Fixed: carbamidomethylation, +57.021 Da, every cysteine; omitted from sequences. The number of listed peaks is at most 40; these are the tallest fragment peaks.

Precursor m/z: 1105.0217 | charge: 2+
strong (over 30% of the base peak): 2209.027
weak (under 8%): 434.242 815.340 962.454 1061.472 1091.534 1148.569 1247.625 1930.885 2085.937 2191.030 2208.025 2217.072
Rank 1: IEQAEDEFVGQTEEAVGVMK
Estimated confidence: 90%
Lower-ranked matches: none close
Modifications: none | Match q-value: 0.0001 | Source protein: BAR domain-containing protein (PDIGIT_LOCUS10668, A0A9W4UKB9) | Measured neutral mass: 2208.029 Da | Order taken from the database: I1-E7, Q11-V16, G17-K20
What each peak is:
434.242	y4
1091.534	y10
1148.569	y11
1247.625	y12
815.340	b7
1061.472	b9
2209.027	parent

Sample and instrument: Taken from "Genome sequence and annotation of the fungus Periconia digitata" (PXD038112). The sample was sourced from Periconia digitata. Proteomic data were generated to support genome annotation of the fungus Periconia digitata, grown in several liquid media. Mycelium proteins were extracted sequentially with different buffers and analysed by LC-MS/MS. Sample conditions: strain: Y3 (CNCM I-4278); material: mycelium. Enzyme: trypsin. Instrument | timsTOF Pro.